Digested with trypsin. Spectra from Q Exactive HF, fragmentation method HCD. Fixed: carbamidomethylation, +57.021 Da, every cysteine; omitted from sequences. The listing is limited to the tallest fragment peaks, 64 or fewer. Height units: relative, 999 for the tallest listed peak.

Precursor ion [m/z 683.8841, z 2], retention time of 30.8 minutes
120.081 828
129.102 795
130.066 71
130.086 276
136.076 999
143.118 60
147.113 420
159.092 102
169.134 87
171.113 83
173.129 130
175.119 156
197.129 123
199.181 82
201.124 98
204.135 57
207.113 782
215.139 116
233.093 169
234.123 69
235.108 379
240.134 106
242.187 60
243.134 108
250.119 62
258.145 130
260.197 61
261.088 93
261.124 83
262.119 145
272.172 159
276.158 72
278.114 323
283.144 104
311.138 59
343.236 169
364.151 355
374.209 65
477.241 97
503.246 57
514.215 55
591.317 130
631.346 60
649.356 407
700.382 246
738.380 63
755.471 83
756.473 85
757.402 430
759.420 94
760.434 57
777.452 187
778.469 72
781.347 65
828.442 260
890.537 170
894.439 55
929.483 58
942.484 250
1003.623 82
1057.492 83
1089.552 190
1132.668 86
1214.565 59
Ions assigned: 147.113: y1 +K, 276.158: y2 +E, 649.356: y5 +PYI, 777.452: y6 +K, 890.537: y7 +I, 1003.623: y8 +I, 1132.668: y9 +E, 235.108: b2 +SF, 364.151: b3 +E, 477.241: b4 +I, 129.102: y1-H2O, 130.086: y1-NH3, 258.145: y2-H2O, 631.346: y5-H2O, 760.434: y6-NH3, 207.113: a2, 215.139: int EI-CO, 242.187: int IK, 243.134: int EI, 261.124: int PY, 374.209: int PYI, 120.081: imm(F), 136.076: imm(Y)
Likeliest peptide: SFEIIKPYIEK
Probability: 0.99
Other candidates: n/a
Elemental formula: C66H103N13O18
Calculated mass: 1365.7544 Da
Bond coverage: 7 of 10
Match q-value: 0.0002
Precursor neutral mass: 1365.754 Da
Residues whose order the peaks leave open: S1-F2, P7-I9